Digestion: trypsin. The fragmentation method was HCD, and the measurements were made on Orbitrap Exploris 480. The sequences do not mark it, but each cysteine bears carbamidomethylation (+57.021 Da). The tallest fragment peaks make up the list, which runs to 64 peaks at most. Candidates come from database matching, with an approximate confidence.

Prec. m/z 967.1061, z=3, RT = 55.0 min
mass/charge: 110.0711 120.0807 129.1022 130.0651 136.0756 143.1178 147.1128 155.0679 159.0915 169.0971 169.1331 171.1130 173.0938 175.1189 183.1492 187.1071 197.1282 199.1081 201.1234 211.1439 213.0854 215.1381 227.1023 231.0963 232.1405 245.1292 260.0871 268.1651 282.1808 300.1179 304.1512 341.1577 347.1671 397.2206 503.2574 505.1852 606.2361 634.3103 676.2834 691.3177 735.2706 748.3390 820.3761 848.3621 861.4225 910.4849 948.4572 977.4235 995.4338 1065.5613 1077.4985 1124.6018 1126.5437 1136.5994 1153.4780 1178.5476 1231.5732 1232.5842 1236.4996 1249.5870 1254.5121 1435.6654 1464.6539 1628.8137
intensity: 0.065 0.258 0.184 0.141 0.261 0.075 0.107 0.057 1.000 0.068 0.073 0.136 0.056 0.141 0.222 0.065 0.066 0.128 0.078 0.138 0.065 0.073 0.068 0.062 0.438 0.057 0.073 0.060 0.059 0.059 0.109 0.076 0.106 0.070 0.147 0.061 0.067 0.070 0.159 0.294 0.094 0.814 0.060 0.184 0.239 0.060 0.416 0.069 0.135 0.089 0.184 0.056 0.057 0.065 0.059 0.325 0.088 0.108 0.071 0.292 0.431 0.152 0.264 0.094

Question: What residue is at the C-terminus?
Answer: R, arginine.

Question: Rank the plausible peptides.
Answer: TPEYDELFSGDPIWATESIGGMGVDGR
Est. probability: 0.99

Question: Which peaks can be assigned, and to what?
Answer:
imm(W)	159.0915
y(8)	748.3390
y(2)	232.1405
b(11)	1254.5121
y(10)	948.4572
y(12)	1178.5476
y(7)	691.3177
y(13)	1249.5870
b(13)	1464.6539
imm(Y)	136.0756
imm(F)	120.0807
y(9)	861.4225
internal-PI-CO	183.1492
b(7)	848.3621
y(11)	1077.4985
y(14)	1435.6654
y(5)	503.2574
y(1)	175.1189
internal-PI	211.1439
a(2)	171.1130
b(8)	995.4338
b(2)	199.1081
y(13)-H2O+i	1232.5842
y(3)	347.1671
y(13)-H2O	1231.5732
internal-SI	201.1234
internal-SGD	260.0871
b(11)-H2O	1236.4996
internal-PIW	397.2206
b(8)-H2O	977.4235
internal-PE	227.1023
b(5)	606.2361
internal-DP	213.0854
internal-TE	231.0963
a(7)	820.3761
internal-AT	173.0938

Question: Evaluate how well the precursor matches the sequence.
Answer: Error in ppm: -1.8 (calculated m/z 967.1079).

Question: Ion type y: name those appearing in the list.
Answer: y1, y2, y3, y5, y7, y8, y9, y10, y11, y12, y13 and y14.

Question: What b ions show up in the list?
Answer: b2, b5, b7, b8, b11 and b13.